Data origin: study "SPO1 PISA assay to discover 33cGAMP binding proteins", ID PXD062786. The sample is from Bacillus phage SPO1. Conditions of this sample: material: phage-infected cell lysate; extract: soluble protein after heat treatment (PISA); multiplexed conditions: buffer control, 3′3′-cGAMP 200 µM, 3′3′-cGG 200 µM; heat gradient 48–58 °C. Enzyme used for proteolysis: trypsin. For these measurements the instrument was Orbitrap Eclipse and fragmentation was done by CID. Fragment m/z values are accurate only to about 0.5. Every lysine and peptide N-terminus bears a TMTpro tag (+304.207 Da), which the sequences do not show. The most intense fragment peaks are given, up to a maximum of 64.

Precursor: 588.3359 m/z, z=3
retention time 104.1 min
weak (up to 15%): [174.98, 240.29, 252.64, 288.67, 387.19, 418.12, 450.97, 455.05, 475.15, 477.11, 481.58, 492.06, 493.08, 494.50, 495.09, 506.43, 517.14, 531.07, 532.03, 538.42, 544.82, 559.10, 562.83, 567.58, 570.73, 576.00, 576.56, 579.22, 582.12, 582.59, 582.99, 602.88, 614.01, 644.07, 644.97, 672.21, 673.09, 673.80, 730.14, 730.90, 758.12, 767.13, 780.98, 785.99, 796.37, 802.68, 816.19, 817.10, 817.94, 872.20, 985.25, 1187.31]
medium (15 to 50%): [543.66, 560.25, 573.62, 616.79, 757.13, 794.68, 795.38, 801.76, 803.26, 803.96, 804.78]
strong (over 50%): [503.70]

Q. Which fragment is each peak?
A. y1+ +R = 174.98 | y3+ +NE = 418.12 | y4+ +I = 531.07 | y5+ +I = 644.07 | y6+ +L = 757.13 | y7+ +D = 872.20 | y10+ +LTT = 1187.31 | b2+ +RD = 576.00 | b2++ = 288.67 | b6++ = 503.70 | b7++ +L = 560.25 | b8++ +I = 616.79 | b9++ +I = 673.09 | b10++ +N = 730.14 | b11++ +E = 794.68 | b2-NH3+ = 559.10 | b3-NH3+ = 672.21 | y4+ isotope = 532.03 | y5+ isotope = 644.97 | y6+ isotope = 758.12

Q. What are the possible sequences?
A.
1. RDLTTDLIINER	firm, 99%

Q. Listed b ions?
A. b2, b6, b7, b8, b9, b10 and b11.

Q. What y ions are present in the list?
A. y1, y3, y4, y5, y6, y7 and y10.

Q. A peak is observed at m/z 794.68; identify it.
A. m/z: 794.68 | Ion: b11++ | Description: the first 11 residues (RDLTTDLIINE), charge 2+